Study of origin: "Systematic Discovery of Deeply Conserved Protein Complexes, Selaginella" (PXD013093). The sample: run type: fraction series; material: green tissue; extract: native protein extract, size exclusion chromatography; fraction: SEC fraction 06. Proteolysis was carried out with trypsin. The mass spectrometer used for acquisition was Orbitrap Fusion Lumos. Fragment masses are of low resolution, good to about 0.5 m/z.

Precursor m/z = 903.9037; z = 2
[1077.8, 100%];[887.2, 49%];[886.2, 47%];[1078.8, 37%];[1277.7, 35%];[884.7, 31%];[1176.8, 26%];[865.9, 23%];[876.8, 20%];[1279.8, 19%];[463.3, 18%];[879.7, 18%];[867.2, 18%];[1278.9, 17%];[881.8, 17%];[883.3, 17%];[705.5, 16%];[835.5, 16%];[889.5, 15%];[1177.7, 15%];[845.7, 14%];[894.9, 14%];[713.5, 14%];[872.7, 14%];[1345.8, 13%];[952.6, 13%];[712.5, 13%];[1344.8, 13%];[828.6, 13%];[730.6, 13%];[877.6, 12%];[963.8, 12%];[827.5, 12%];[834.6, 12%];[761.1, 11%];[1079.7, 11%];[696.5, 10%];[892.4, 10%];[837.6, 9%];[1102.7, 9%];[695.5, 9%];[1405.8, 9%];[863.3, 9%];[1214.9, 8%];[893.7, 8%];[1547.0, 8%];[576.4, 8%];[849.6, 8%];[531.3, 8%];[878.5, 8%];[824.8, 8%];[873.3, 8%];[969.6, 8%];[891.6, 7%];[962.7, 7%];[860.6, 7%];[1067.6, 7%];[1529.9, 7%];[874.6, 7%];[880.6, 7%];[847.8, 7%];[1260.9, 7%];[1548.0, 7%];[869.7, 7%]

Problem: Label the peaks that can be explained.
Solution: [(463.3, "y4"), (576.4, "y5"), (705.5, "y6"), (712.5, "b7-H2O"), (713.5, "b7-NH3"), (730.6, "b7"), (827.5, "b8-H2O"), (828.6, "b8-NH3"), (834.6, "y7"), (845.7, "b8"), (860.6, "y15^2"), (962.7, "y8"), (1077.8, "y9"), (1078.8, "y9 13C"), (1102.7, "b10"), (1176.8, "y10"), (1177.7, "y10 13C"), (1344.8, "b12"), (1345.8, "b12 13C"), (1529.9, "b14-NH3"), (1547.0, "b14"), (1548.0, "b14 13C")]

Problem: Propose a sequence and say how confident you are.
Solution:
1) SENQTAVDQEELSDNK - 0.99

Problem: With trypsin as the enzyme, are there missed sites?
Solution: Count: 0.

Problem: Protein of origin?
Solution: PGR5-like protein 1A, chloroplastic (SELMODRAFT_232511, D8RWF0), residues 52 to 67.

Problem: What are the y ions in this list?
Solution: y4, y5, y6, y7, y8, y9, y10 and y15.

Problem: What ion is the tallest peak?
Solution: The signal at m/z 1077.8 is annotated y9: the last 9 residues (DQEELSDNK), charge 1+.